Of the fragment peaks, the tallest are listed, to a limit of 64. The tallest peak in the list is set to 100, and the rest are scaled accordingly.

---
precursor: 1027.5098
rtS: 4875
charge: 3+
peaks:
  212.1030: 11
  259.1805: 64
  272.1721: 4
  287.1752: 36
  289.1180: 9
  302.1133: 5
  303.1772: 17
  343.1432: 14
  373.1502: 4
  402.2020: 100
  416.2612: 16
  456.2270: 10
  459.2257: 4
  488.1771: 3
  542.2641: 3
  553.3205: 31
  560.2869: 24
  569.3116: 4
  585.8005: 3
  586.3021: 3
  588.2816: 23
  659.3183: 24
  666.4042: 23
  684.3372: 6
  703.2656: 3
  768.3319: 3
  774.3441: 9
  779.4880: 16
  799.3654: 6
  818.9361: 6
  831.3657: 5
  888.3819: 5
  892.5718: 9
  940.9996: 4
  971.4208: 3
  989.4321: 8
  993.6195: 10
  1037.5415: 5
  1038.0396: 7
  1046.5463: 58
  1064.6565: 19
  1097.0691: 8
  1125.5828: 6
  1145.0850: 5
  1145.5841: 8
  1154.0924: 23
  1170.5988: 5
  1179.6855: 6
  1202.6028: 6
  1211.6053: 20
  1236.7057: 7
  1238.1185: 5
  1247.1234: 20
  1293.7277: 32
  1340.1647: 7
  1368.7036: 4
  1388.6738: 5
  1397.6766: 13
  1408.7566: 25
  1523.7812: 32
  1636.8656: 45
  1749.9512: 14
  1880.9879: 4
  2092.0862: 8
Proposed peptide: (+26)-IFDWADGGTPNMILDDGGDATLLLHLGAR, 90%
Modified residues: an acetaldehyde adduct on the N-terminus | Calculated mass: 3079.5073 Da | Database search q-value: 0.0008 | Species: Cupriavidus necator | Measured neutral mass: 3079.508 Da
Explained peaks:
* 303.1772 = y3
* 416.2612 = y4
* 553.3205 = y5
* 666.4042 = y6
* 779.4880 = y7
* 892.5718 = y8
* 993.6195 = y9
* 1064.6565 = y10
* 1179.6855 = y11
* 1236.7057 = y12
* 1293.7277 = y13
* 1408.7566 = y14
* 1523.7812 = y15
* 1636.8656 = y16
* 818.9361 = y16++
* 1749.9512 = y17
* 1880.9879 = y18
* 940.9996 = y18++
* 2092.0862 = y20
* 1046.5463 = y20++
* 1097.0691 = y21++
* 1125.5828 = y22++
* 1154.0924 = y23++
* 1211.6053 = y24++
* 1247.1234 = y25++
* 1340.1647 = y26++
* 1397.6766 = y27++
* 287.1752 = b2
* 402.2020 = b3
* 588.2816 = b4
* 659.3183 = b5
* 774.3441 = b6
* 831.3657 = b7
* 888.3819 = b8
* 989.4321 = b9
* 1037.5415 = y20-H2O++
* 1038.0396 = y20-NH3++
* 1145.0850 = y23-H2O++
* 1145.5841 = y23-NH3++
* 1202.6028 = y24-H2O++
* 1238.1185 = y25-H2O++
* 1388.6738 = y27-H2O++
* 971.4208 = b9-H2O
* 259.1805 = a2
* 560.2869 = a4
* 212.1030 = internal PN
* 302.1133 = internal DW
* 343.1432 = internal PNM
* 373.1502 = internal DWA
* 456.2270 = internal PNMI
* 488.1771 = internal DWAD
* 569.3116 = internal PNMIL
* 684.3372 = internal PNMILD

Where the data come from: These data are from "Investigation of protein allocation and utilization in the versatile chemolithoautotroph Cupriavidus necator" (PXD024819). Material from Cupriavidus necator H16 was analysed. Sample conditions: strain: H16 (DSM 428); genome: GCA_000009285.2; material: whole cells; setting: chemostat steady state; medium: minimal medium, ammonium limitation (fructose carbon source); dilution rate: 0.20 per hour. Proteins were cut into peptides with trypsin. How were the spectra acquired? On Q Exactive HF, using HCD.